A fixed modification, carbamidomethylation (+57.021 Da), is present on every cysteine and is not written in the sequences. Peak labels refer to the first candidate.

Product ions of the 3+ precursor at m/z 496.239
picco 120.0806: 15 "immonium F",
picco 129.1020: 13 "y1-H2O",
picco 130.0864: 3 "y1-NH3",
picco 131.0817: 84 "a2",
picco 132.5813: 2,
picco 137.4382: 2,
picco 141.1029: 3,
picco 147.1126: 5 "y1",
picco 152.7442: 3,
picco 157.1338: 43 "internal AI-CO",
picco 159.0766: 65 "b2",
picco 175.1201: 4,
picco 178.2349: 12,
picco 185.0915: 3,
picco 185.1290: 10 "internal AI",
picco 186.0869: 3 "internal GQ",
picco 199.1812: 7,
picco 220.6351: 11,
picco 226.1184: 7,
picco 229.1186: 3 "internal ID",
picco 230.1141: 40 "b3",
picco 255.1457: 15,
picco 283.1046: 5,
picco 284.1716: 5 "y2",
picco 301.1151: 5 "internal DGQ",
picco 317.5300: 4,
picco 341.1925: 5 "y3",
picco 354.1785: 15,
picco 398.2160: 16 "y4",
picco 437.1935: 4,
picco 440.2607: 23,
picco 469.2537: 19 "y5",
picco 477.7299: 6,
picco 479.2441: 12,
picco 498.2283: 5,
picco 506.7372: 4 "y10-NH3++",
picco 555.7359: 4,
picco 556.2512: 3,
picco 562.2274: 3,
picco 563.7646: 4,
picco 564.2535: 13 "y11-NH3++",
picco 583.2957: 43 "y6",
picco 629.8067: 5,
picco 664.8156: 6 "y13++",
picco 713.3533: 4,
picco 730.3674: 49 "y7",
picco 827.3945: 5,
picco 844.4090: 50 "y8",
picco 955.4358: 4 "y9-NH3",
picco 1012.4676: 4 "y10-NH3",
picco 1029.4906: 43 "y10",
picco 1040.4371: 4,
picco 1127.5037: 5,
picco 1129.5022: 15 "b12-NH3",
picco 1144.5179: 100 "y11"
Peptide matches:
1. SAAIDGQNFNAGGHK [99%]
PTMs: none | Chemical formula: C62H95N21O22 | Calculated mass: 1485.6961 Da | Explained intensity: 79% | Bond coverage: 12 of 14 | Observed mass: 1485.695 Da | Stretches of unproven order: S1-A2, G6-Q7

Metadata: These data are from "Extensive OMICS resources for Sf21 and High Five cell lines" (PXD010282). Species in the dataset: Spodoptera frugiperda and Trichoplusia ni. Recorded for this sample: strain: High Five; material: cells; extract: tryptic peptides, high pH reversed-phase prefractionated; method: MaxQuant Andromeda peak list, HCD FTMS. Enzyme used for proteolysis: trypsin. Fragments with a clear isotope pattern were recalculated as singly charged ions.